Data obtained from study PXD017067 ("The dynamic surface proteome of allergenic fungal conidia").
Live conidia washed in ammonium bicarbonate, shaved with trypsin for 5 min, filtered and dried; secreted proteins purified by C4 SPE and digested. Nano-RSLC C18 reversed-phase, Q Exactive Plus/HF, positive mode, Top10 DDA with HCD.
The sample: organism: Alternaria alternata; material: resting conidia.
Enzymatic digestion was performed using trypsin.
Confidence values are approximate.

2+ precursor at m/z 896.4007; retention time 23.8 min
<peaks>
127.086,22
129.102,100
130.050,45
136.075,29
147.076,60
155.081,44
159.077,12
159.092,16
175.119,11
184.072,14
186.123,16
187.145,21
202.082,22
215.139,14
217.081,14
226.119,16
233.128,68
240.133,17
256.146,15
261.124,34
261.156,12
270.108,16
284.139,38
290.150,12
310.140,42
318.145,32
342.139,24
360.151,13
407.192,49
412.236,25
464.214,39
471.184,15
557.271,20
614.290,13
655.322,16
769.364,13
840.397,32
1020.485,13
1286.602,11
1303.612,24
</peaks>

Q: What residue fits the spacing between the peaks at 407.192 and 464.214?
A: The gap equals 57.022 and corresponds to glycine (G), which has a residue mass of 57.021.

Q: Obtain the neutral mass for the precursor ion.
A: 1790.787 Da = 2 × (m/z − 1.00728).

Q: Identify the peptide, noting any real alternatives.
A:
- ASNSEPWKQDGGAGPYQ, almost certain

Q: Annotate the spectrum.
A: y1 147.076, y3 407.192, y1-NH3 130.050, y2 310.140, y4 464.214, GPY internal 318.145, imm(Y) 136.075, PWK internal 412.236, y12 1303.612, b4-H2O 342.139, PWKQD internal 655.322, imm(W) 159.092, AGP internal 226.119, b5-H2O 471.184, b4 360.151, b2 159.077